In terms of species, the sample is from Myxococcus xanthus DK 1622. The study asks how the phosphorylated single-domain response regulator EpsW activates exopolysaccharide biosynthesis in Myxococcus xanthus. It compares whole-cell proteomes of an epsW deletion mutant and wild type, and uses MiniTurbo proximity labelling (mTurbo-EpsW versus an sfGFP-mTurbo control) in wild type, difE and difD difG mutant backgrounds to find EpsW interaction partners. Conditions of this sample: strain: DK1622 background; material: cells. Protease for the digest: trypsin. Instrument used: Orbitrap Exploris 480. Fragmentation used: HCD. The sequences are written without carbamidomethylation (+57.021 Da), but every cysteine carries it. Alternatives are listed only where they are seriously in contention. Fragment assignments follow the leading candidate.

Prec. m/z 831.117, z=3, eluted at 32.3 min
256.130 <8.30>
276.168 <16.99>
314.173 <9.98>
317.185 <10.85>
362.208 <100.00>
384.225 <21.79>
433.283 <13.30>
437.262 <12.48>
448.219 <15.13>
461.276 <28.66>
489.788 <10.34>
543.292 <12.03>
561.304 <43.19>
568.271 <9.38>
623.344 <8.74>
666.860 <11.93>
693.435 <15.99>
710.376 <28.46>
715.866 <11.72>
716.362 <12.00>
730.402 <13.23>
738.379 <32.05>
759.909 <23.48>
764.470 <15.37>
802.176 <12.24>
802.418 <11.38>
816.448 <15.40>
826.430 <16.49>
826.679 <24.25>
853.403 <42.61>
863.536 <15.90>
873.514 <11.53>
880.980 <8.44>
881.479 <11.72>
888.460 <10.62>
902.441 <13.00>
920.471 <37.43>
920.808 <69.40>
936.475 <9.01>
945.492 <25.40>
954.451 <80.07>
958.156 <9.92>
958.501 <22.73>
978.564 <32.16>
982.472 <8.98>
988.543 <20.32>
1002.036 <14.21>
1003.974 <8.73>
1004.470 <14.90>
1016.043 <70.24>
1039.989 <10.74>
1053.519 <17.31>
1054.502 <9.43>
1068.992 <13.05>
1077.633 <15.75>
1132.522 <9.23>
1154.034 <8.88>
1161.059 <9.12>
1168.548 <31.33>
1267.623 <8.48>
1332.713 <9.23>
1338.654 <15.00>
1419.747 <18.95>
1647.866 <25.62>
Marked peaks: 276.168 (y2) | 568.271 (y4) | 738.379 (y6) | 853.403 (y7) | 954.451 (y8) | 1053.519 (y9) | 1168.548 (y10) | 1267.623 (y11) | 1338.654 (y12) | 1647.866 (y15) | 1016.043 (y19^2) | 362.208 (b3) | 461.276 (b4) | 958.501 (y18-18^2) | 433.283 (a4) | 256.130 (int PAS) | 314.173 (int VDV) | 384.225 (int PASK)
Rank 1: TLFVPASKPLVAVDVTN[Deamidated]GLYETR (prob. 99%)
Mods: deamidation on N17 | Protein match: Zinc finger/thioredoxin putative domain-containing protein (MXAN_5813, Q1D073) | Taxon: Myxococcus xanthus | Precursor neutral mass: 2490.329 Da